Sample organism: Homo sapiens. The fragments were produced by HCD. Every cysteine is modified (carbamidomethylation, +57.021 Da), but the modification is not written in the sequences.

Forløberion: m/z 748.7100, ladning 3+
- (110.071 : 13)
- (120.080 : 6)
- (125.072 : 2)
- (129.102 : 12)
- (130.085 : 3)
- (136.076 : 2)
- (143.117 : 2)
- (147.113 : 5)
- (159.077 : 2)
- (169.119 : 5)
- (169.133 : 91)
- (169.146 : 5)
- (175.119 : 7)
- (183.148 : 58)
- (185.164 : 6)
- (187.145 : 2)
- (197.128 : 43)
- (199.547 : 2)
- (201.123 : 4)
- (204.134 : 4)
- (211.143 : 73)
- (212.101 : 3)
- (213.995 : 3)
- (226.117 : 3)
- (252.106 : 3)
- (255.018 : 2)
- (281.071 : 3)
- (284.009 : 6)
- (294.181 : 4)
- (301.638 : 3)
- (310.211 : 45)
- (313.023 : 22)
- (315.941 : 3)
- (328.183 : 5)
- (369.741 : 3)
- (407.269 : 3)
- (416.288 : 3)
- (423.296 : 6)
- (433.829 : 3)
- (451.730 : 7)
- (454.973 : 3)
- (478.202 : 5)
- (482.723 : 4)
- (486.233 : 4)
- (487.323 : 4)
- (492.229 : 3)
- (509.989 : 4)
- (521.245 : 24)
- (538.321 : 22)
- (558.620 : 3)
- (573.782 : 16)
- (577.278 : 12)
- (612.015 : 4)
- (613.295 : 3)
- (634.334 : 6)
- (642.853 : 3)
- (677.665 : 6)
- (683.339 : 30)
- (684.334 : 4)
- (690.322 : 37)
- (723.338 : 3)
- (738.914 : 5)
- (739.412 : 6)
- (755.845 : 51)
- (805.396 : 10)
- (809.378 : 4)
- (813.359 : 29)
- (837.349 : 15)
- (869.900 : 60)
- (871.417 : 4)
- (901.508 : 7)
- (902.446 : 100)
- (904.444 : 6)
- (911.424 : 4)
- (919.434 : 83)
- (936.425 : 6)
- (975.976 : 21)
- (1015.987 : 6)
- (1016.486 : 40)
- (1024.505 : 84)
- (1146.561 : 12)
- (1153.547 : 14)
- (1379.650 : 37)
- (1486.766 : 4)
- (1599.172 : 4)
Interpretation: PVPLVIDMPEHNPGNLGGTMR
Estimated confidence: high, 98%
Mods: none
Elemental formula: C97H158N28O29S2
Theoretical neutral mass: 2243.1191 Da
Matched intensity: 80%
Backbone bonds with an ion: 14 of 20
Source protein: CTP synthase 2 (CTPS2, Q9NRF8)
Protein's organism: Homo sapiens
Measured neutral mass: 2243.108 Da
Marked peaks: 175.119 is y1, 521.245 is y5, 634.334 is y6, 805.396 is y8, 902.446 is y9, 451.730 is y9^2, 1016.486 is y10, 1153.547 is y11, 577.278 is y11^2, 1379.650 is y13, 690.322 is y13^2, 755.845 is y14^2, 813.359 is y15^2, 869.900 is y16^2, 919.434 is y17^2, 975.976 is y18^2, 1024.505 is y19^2, 683.339 is y19^3, 197.128 is b2, 294.181 is b3, 407.269 is b4, 1015.987 is y19-NH3^2, 169.133 is a2, 159.077 is int GT, 183.148 is int PL-CO, 211.143 is int PL, 212.101 is int NP, 252.106 is int HN, 310.211 is int VPL, 328.183 is int VID, 423.296 is int PLVI, 478.202 is int PEHN, 538.321 is int PLVID, 110.071 is Imm-H